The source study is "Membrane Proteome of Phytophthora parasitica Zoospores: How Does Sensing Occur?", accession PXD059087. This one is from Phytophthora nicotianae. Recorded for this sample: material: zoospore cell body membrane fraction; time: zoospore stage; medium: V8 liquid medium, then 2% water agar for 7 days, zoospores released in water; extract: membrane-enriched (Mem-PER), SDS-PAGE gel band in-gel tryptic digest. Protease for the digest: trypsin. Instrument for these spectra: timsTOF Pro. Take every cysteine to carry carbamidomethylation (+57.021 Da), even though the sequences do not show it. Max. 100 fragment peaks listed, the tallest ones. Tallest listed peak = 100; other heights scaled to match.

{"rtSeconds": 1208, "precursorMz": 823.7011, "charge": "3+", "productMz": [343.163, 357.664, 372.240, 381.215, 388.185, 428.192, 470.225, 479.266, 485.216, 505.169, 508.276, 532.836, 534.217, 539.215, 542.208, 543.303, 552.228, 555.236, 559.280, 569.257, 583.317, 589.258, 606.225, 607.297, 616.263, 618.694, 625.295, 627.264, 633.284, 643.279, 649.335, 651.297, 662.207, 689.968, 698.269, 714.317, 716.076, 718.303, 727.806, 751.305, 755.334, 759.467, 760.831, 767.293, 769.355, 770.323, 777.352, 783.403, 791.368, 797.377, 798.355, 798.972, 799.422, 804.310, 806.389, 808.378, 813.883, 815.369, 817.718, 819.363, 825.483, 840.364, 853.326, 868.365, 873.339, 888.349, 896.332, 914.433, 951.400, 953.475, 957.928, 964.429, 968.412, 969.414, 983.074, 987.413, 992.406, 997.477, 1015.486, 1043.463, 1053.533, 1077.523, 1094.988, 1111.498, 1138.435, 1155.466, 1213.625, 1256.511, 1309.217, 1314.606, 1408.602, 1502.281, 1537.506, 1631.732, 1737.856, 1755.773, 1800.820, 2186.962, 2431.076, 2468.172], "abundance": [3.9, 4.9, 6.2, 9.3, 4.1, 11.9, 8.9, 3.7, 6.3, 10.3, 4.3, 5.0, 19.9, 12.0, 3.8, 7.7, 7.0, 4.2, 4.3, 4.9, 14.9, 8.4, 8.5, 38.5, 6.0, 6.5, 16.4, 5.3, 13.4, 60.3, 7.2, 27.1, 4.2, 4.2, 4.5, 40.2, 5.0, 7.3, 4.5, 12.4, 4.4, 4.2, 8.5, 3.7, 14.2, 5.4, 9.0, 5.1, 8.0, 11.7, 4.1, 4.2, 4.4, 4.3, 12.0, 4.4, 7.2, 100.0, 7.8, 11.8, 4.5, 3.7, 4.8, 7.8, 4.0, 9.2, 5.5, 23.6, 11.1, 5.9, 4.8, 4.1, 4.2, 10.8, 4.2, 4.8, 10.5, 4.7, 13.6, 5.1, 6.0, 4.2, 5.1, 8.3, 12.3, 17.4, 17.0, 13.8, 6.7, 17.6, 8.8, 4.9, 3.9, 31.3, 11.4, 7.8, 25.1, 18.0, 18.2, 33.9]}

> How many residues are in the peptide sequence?
24 residues.

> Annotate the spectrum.
  815.37 y8
  643.28 y6
  714.32 y7
  607.30 y12(2+)
  651.30 b6
  914.43 y9
  534.22 b5-H2O
  2186.96 y22-H2O
  1314.61 y13
  1155.47 b11
  1256.51 b12
  1015.49 y10
  633.28 b6-H2O
  539.22 y5-NH3
  428.19 y4
  951.40 b9-H2O
  969.41 b9
  868.37 b8
  1755.77 b17
  552.23 b5
  1043.46 y21-H2O(2+)
  357.66 y7(2+)
  997.48 y10-H2O
  388.19 int(TASQ)

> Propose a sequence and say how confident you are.
TYTDAVCGTGETPTTVTASQGTNH (prob. 0.99)

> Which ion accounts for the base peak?
The peak at m/z 815.369 is y8: the last 8 residues (TASQGTNH), charge 1+.

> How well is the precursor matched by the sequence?
The theoretical m/z is 823.6993, which gives an error of +2.1 ppm.

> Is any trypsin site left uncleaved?
None were missed.

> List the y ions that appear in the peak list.
y4, y6, y7, y8, y9, y10, y12 and y13.